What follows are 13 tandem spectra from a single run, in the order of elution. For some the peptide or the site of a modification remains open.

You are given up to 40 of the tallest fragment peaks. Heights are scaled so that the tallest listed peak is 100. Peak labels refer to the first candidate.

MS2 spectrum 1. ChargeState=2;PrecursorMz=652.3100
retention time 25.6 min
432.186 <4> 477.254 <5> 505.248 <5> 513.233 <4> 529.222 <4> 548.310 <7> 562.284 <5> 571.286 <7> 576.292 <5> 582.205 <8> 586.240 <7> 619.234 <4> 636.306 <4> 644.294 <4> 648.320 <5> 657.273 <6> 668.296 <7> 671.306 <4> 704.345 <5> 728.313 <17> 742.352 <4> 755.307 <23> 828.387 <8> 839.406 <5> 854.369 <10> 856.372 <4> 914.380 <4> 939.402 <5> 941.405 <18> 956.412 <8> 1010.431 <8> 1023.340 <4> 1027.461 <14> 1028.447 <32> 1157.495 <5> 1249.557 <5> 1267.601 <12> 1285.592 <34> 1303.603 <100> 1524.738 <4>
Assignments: 529.222 y4; 586.240 y5; 657.273 y6; 728.313 y7; 956.412 y9; 1027.461 y10; 576.292 b5; 1157.495 b11; 939.402 y9-NH3; 1010.431 y10-NH3; 1303.603 precursor
Suggested sequence: YLAEVAAGDDKK, carrying an aluminium ion in place of three protons (+23.958 Da) at an undetermined site
How sure: 90%
Competing matches: none in contention
Protein: 14-3-3 protein zeta/delta (YWHAZ, P63104)
Residues: 128-139

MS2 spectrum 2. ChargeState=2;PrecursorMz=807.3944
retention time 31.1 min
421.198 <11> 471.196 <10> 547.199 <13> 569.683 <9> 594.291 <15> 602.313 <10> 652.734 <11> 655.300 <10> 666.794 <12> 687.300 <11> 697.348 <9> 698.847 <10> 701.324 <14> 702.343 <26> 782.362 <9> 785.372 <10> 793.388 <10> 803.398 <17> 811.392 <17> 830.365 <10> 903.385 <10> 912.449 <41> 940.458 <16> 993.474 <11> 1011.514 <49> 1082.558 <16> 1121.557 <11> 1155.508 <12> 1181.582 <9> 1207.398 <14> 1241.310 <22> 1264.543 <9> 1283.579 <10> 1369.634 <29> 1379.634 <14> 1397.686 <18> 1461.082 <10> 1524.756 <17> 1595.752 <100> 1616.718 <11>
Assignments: 811.392 y8; 912.449 y9; 1011.514 y10; 1082.558 y11; 702.343 b7; 803.398 b8; 1283.579 b13; 698.847 b14++; 1524.756 b15; 793.388 y8-H2O; 785.372 b8-H2O; 1379.634 b14-NH3
Suggested sequence: SQTSQAVTGGHTQIQA
How sure: 90%
Competing matches: none in contention
Mods: none
Formula: C65H108N22O26
Error: -3.9 ppm
Backbone bonds with an ion: 7 of 15
Protein: Cornulin (CRNN, Q9UBG3)
Residues: 336-351

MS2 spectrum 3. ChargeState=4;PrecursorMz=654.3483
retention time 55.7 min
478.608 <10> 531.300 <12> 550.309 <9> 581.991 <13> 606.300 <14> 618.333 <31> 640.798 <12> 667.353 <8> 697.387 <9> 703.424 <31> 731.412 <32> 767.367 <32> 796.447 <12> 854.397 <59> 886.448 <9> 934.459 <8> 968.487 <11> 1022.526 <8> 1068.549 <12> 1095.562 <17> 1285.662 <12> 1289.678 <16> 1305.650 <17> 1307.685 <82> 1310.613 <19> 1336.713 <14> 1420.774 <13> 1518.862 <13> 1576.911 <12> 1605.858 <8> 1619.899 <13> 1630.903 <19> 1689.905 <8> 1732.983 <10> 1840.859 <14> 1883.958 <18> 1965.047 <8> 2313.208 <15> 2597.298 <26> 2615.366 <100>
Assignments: 767.367 y6; 854.397 y7; 1883.958 y16; 531.300 b4; 618.333 b5; 731.412 b6; 1336.713 b11; 703.424 a6; 1307.685 precursor++; 606.300 internal-PHENK
Suggested sequence: RVFQSLPHENKPLTLSNYQTNK
How sure: 90%
Competing matches: none in contention
Mods: none
Formula: C116H184N34O35
Error: -0.9 ppm
Backbone bonds with an ion: 6 of 21
Protein: Cystatin-B (CSTB, P04080)
Residues: 68-89

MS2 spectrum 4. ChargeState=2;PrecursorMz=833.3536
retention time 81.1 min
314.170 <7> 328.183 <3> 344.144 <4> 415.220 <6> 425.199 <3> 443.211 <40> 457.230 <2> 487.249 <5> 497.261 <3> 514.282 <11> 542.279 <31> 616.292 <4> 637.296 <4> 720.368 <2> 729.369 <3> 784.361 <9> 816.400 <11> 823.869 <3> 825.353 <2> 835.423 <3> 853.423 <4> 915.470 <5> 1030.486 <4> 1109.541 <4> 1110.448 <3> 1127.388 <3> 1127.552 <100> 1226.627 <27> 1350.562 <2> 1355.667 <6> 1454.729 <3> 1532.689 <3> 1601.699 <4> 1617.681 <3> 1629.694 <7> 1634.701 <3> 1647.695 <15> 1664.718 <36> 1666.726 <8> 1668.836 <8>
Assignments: 637.296 y5; 784.361 y6; 1350.562 y11; 720.368 y6-CH4SO; 1532.689 y13-H2O
Suggested sequence: DSLLQDGEFSM[Oxidation]DLR with an aluminium ion in place of three protons (+23.958 Da) (unlocalised)
How sure: 40%
Competing matches: none in contention

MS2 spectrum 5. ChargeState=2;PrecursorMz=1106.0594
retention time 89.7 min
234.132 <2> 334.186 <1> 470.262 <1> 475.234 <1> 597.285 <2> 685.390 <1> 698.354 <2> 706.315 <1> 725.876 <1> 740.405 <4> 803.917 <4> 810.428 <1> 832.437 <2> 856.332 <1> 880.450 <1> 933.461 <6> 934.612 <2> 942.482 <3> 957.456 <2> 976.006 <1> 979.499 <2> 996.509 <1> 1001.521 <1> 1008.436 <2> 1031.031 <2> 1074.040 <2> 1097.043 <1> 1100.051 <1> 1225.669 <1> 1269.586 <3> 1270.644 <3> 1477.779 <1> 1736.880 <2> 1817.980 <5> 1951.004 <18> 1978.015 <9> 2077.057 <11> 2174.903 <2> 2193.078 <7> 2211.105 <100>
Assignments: 475.234 y4; 942.482 y8; 1951.004 y19; 976.006 y19++; 1736.880 b17; 933.461 b18++; 1031.031 b20-NH3++; 1097.043 precursor-H2O++; 2211.105 precursor
Suggested sequence: M[Oxidation]IPGGLSEAKPATPEIQEIVD
How sure: 60%
Competing matches: none in contention

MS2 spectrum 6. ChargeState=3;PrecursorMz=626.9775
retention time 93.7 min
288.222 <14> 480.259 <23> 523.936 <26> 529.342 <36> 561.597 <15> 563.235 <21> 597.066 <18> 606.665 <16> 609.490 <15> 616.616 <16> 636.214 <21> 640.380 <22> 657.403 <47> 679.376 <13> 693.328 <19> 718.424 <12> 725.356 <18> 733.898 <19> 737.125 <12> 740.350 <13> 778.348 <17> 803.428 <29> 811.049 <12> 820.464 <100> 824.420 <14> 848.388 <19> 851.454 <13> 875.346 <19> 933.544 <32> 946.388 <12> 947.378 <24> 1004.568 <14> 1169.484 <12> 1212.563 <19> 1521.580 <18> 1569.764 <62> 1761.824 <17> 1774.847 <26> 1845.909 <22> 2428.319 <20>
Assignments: 529.342 y4; 657.403 y5; 820.464 y6; 933.544 y7; 875.346 b8; 946.388 b9; 640.380 y5-NH3; 803.428 y6-NH3; 636.214 internal-PAQD[Cation:Al]EA
Suggested sequence: NPVPAQDEALYQQLLR with an aluminium ion in place of three protons (+23.958 Da) (unlocalised)
How sure: 40%
Competing matches: none in contention

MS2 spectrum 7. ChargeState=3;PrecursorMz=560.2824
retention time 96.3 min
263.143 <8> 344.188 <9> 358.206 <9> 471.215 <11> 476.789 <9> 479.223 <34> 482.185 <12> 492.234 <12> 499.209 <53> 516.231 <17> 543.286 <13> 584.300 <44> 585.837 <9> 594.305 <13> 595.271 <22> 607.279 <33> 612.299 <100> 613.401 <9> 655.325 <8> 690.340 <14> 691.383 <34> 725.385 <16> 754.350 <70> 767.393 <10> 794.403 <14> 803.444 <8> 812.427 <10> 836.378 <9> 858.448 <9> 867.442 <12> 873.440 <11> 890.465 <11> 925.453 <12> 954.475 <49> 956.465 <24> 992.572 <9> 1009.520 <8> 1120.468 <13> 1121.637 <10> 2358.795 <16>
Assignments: 479.223 y4; 607.279 y5; 754.350 y6; 867.442 y7; 954.475 y8; 499.209 b5; 612.299 b6; 725.385 b7; 812.427 b8; 543.286 y5-CH4SO; 803.444 y7-CH4SO; 482.185 b5-NH3; 595.271 b6-NH3; 794.403 b8-H2O; 584.300 a6
Suggested sequence: PETGNIISLFQAM[Oxidation]NK
How sure: 99%
Competing matches: none in contention
Mods: oxidation on M13
Formula: C73H119N19O24S
Error: -8.5 ppm
Backbone bonds with an ion: 7 of 14
Protein: Desmoplakin (DSP, P15924)
Residues: 2342-2356

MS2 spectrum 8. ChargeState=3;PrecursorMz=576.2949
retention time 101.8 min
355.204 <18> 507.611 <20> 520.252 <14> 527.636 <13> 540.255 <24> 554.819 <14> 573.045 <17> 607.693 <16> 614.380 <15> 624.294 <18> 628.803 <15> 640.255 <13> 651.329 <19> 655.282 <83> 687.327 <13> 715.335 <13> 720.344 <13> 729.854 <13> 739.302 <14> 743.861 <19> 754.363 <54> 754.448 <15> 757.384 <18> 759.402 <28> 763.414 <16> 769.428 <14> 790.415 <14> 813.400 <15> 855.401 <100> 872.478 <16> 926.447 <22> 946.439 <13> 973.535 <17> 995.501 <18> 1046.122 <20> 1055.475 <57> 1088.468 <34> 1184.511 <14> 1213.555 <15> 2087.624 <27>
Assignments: 540.255 y3; 655.282 y4; 754.363 y5; 855.401 y6; 926.447 y7; 1055.475 y8; 872.478 b8; 973.535 b9
Suggested sequence: LKPGYLEATVDW[Dioxidation]FR
How sure: 40%
Competing matches: none in contention

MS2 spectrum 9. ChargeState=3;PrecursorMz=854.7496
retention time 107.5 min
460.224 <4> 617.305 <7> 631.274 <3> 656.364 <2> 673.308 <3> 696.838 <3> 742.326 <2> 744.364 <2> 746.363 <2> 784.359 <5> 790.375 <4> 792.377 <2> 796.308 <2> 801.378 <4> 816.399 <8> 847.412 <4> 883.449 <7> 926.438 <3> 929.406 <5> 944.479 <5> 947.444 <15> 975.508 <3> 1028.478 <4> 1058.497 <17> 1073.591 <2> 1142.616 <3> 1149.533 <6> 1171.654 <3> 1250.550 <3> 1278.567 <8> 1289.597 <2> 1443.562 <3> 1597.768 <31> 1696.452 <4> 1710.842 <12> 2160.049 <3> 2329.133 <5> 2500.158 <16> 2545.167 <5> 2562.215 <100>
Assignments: 617.305 y5; 816.399 y7; 1058.497 y9; 947.444 b9; 1149.533 b10; 1278.567 b11; 926.438 y8-H2O; 1597.768 y13-H2O; 1710.842 y14-H2O; 883.449 b9-CH4SO; 631.274 b11-NH3++; 744.364 b13-NH3++; 801.378 b14-NH3++; 2562.215 precursor
Suggested sequence: SM[Oxidation]GGKEDLIW[Oxidation]ELLNQAQEHFGK
How sure: 40%
Competing matches: none in contention

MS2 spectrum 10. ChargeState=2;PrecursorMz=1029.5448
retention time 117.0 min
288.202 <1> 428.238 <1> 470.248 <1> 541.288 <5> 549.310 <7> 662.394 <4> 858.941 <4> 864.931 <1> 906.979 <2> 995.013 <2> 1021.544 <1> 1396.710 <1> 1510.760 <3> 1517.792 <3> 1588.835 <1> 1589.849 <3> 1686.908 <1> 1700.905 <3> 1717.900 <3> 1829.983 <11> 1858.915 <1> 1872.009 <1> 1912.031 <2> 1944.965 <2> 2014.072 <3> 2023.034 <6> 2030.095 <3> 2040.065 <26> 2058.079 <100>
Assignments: 288.202 y2; 549.310 y4; 662.394 y5; 1517.792 y13; 1588.835 y14; 858.941 y15++; 1829.983 y16; 541.288 b5; 1396.710 b13; 906.979 y16-NH3++; 2058.079 precursor
Suggested sequence: VELQAKAD[Dehydrated]TLTDEINFLR
How sure: 10%
Competing matches: VELQAKADT[Dehydrated]LTDEINFLR - 10%; VELQAKADTLT[Dehydrated]DEINFLR - 10%; VELQAKADTLTD[Dehydrated]EINFLR - 5%

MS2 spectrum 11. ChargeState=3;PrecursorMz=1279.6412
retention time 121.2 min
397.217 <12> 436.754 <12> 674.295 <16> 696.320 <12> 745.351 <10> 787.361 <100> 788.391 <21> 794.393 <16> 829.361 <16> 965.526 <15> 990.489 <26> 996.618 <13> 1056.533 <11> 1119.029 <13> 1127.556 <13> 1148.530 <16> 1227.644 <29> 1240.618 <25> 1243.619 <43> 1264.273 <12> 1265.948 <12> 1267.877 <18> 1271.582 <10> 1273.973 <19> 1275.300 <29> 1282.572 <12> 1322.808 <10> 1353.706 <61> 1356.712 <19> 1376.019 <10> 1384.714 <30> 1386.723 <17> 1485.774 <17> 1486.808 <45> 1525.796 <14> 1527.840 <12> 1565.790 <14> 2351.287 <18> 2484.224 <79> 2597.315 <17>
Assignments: no assignments
Suggested sequence: unidentified

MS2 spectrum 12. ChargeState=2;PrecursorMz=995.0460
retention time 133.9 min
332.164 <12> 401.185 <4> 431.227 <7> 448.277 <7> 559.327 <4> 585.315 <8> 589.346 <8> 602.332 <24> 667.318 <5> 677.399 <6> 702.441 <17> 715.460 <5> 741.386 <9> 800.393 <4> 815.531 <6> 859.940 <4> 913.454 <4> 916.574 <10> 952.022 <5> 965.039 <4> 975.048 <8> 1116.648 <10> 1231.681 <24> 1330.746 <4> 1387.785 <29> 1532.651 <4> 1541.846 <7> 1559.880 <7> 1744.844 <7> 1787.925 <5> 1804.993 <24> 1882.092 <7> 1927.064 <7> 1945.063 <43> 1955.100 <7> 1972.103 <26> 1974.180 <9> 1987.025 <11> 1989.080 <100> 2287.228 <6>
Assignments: 589.346 y5; 702.441 y6; 815.531 y7; 916.574 y8; 1116.648 y10; 1231.681 y11; 1330.746 y12; 1387.785 y13; 1804.993 y16; 332.164 b3; 431.227 b4; 602.332 b5; 1541.846 y14-NH3; 1787.925 y16-NH3; 585.315 b5-NH3; 741.386 b7-NH3
Suggested sequence: AIM[Oxidation]VK[Carbamyl]GVDEATIIDILTK
How sure: 90%
Competing matches: none in contention
Mods: oxidation on M3 and carbamylation on K5
Formula: C87H153N21O29S
Error: -4.5 ppm
Backbone bonds with an ion: 11 of 17
Protein: Annexin A1 (ANXA1, P04083)
Residues: 54-71

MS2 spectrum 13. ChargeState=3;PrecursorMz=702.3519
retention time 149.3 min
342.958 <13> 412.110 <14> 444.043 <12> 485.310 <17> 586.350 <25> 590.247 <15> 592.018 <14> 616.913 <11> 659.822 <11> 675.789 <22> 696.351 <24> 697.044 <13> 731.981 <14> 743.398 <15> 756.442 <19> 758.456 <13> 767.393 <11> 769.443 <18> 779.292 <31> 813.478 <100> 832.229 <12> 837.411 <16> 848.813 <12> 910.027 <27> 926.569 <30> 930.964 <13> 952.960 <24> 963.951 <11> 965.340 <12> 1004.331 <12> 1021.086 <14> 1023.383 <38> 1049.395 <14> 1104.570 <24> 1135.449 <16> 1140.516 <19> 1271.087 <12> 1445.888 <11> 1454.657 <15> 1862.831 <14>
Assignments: 485.310 y5; 586.350 y6; 813.478 y9; 926.569 y10; 952.960 y17++; 779.292 b6; 696.351 precursor-H2O+++
Suggested sequence: ISFDEYWTLIGGITGPIAK and an aluminium ion in place of three protons (+23.958 Da), position not fixed by the fragments
How sure: 40%
Competing matches: none in contention

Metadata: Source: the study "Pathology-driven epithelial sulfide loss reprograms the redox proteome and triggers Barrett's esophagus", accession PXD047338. The analysed material came from Homo sapiens. Sample details: material: esophageal biopsy. Proteins were cut into peptides with trypsin. For these measurements the instrument was timsTOF Pro 2.